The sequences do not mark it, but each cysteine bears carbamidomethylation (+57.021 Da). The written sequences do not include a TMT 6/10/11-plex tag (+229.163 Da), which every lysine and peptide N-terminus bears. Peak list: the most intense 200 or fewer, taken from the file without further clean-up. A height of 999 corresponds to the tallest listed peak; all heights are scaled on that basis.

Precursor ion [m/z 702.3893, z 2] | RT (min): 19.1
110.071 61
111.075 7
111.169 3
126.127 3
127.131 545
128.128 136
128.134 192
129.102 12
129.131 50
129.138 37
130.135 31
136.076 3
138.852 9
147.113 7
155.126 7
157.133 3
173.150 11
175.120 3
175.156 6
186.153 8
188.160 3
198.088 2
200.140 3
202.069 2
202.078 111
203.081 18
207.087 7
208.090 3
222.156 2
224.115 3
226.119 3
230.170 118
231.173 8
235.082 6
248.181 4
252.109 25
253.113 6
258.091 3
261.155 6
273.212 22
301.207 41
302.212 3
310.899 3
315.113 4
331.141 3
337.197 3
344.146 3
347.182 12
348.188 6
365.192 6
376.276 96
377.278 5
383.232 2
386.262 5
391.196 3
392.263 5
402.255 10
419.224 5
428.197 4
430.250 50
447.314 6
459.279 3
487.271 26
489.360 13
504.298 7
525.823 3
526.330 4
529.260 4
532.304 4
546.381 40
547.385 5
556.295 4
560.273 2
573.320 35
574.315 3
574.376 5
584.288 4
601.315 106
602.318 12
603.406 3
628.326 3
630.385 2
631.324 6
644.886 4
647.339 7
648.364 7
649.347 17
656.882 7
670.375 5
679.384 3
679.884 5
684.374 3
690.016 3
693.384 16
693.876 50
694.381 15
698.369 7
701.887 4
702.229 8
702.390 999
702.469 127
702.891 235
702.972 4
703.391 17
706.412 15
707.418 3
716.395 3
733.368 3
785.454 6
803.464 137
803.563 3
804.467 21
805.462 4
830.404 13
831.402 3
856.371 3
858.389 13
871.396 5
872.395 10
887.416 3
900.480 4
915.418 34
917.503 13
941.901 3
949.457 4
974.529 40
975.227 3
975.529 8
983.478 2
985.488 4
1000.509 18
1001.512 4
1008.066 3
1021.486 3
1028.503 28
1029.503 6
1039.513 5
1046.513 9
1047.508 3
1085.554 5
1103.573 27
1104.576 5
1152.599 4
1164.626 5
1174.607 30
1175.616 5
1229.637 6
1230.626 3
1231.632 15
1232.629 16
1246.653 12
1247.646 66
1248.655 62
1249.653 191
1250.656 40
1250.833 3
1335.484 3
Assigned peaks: 376.276 -> y1 | 489.360 -> y2 | 546.381 -> y3 | 706.412 -> y4 | 803.464 -> y5 | 917.503 -> y6 | 974.529 -> y7 | 1103.573 -> y8 | 301.207 -> b1 | 430.250 -> b2 | 487.271 -> b3 | 601.315 -> b4 | 698.369 -> b5 | 858.389 -> b6 | 915.418 -> b7 | 1028.503 -> b8 | 900.480 -> y6-17 | 1085.554 -> y8-18 | 584.288 -> b4-17 | 273.212 -> a1 | 402.255 -> a2 | 459.279 -> a3 | 573.320 -> a4 | 670.375 -> a5 | 830.404 -> a6 | 1000.509 -> a8 | 693.384 -> parent-18^2 | 693.876 -> parent-17^2 | 702.390 -> parent^2 | 258.091 -> int PC | 315.113 -> int PCG | 331.141 -> int CGI | 428.197 -> int PCGI | 230.170 -> cleaved tag | 126.127 -> reporter | 127.131 -> reporter | 128.128 -> reporter | 128.134 -> reporter | 129.131 -> reporter | 129.138 -> reporter | 130.135 -> reporter | 231.173 -> cleaved tag iso1 | 302.212 -> b1 iso1 | 377.278 -> y1 iso1 | 547.385 -> y3 iso1 | 602.318 -> b4 iso1 | 694.381 -> parent-17^2 iso1 | 702.891 -> parent^2 iso1 | 703.391 -> parent^2 iso2 | 707.418 -> y4 iso1 | 804.467 -> y5 iso1 | 831.402 -> a6 iso1 | 975.529 -> y7 iso1 | 1001.512 -> a8 iso1 | 1029.503 -> b8 iso1 | 1104.576 -> y8 iso1
First choice: AEGNPCGIK
Estimated confidence: 0.99
Theoretical neutral mass: 1402.7644 Da
Bonds covered: 8 of 8
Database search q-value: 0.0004
Neutral mass: 1402.764 Da
Peptide ends: one end was not made by the enzyme
Order not fixed by the main ion series: none

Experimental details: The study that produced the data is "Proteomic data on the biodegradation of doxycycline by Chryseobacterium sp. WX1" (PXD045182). Source organism: Chryseobacterium sp. P567. Conditions of this sample: strain: WX1; material: cells; time: 24 h; medium: doxycycline degradation medium. The protein sample was treated with trypsin for digestion. Precursors were fragmented using HCD; instrument: Orbitrap Exploris 480.